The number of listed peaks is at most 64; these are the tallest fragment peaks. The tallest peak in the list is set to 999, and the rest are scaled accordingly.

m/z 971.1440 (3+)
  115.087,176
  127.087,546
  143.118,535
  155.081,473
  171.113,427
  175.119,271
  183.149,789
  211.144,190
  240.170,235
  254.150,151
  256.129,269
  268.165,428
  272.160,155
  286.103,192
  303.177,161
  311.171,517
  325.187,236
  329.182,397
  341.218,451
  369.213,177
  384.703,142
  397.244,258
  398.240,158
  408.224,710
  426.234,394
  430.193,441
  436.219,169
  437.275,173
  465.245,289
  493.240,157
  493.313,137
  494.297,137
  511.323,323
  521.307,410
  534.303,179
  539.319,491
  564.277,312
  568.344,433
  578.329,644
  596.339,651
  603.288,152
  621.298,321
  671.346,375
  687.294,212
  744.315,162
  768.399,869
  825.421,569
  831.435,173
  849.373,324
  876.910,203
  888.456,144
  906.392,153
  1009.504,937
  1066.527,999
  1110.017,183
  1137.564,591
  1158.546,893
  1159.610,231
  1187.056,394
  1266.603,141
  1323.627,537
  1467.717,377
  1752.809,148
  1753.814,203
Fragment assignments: 1066.527 -> y12, 1009.504 -> y11, 1158.546 -> y26²⁺, 768.399 -> y8, 183.149 -> int(PI-CO), 408.224 -> b5-H2O, 596.339 -> b7, 578.329 -> b7-H2O, 1137.564 -> y13, 825.421 -> y9, 127.087 -> int(GP-CO), 1323.627 -> y15, 143.118 -> a2, 311.171 -> b4-H2O, 539.319 -> b6, 155.081 -> int(GP), 430.193 -> int(DKGE), 568.344 -> a7, 268.165 -> int(GPI), 171.113 -> b2, 521.307 -> b6-H2O, 329.182 -> b4, 426.234 -> b5, 1187.056 -> y27²⁺, 671.346 -> y7, 511.323 -> a6, 175.119 -> y1, 256.129 -> int(TGP), 325.187 -> int(GPIG), 286.103 -> int(P[Oxidation]GD), 211.144 -> int(PI), 1110.017 -> y25²⁺, 369.213 -> int(LTGP), 303.177 -> y3, 398.240 -> a5, 272.160 -> b3, 254.150 -> b3-H2O, 384.703 -> y8²⁺, 1266.603 -> y14
Top hit: GLTGPIGPP[Oxidation]GP[Oxidation]AGAP[Oxidation]GDKGEAGPSGPP[Oxidation]GPTGAR, doubtful
Neutral mass: 2910.410 Da

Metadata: Species in the dataset: Homo sapiens and Mus musculus. Digestion: trypsin. The data come from LTQ Orbitrap Velos.